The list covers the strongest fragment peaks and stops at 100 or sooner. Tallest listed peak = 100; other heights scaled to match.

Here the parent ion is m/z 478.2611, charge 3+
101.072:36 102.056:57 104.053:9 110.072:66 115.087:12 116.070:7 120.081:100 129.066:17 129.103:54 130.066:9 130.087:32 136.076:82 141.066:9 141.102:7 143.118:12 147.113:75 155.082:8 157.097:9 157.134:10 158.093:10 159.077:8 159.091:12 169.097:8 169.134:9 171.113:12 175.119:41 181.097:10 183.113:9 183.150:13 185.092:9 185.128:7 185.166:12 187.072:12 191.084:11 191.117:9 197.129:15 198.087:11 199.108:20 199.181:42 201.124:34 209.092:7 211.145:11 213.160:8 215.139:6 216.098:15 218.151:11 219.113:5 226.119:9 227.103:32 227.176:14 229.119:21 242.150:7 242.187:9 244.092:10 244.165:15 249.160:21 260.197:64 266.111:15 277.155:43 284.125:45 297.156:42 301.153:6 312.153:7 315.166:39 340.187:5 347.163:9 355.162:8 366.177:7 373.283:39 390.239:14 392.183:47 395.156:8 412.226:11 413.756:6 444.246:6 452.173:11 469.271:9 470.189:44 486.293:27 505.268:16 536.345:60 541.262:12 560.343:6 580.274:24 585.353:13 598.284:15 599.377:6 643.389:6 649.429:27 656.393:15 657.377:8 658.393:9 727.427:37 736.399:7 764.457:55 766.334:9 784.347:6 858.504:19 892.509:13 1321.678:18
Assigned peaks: 147.113 [y1 +K]; 260.197 [y2 +L]; 373.283 [y3 +L]; 536.345 [y4 +Y]; 649.429 [y5 +L]; 764.457 [y6 +D]; 892.509 [y8 +GA]; 216.098 [b2 +QS]; 315.166 [b3 +V]; 541.262 [b5 +PE]; 598.284 [b6 +G]; 784.347 [b8 +AD]; 129.103 [y1-H2O]; 130.087 [y1-NH3]; 242.187 [y2-H2O]; 198.087 [b2-H2O]; 297.156 [b3-H2O]; 580.274 [b6-H2O]; 766.334 [b8-H2O]; 101.072 [a1]; 244.092 [int GAD]; 284.125 [int PEG]; 355.162 [int PEGA]; 390.239 [int LYL]; 392.183 [int DLY]; 470.189 [int PEGAD]; 505.268 [int DLYL]; 102.056 [E immonium]; 136.076 [Y immonium]
Likeliest peptide: QSVPEGADLYLLK - 99%
Precursor error: +0.4 ppm
Intensity explained: 48%
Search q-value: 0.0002
Protein: Multifunctional cyclase-dehydratase-3-O-methyl transferase TcmN (tcmN1, A0ABY3YTA2)
Residues: 239-251
Protein's organism: Streptomyces rimosus
Precursor neutral mass: 1431.761 Da
Order not shown by the fragments: Q1-S2, P4-E5

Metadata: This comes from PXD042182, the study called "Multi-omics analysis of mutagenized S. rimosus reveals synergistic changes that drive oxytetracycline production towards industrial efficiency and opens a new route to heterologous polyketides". Derived from Streptomyces rimosus subsp. rimosus. Experimental condition: material: cells. The proteins had been digested by trypsin. MS/MS acquired on Q Exactive HF. Note that fragments of known charge are reported as if singly charged.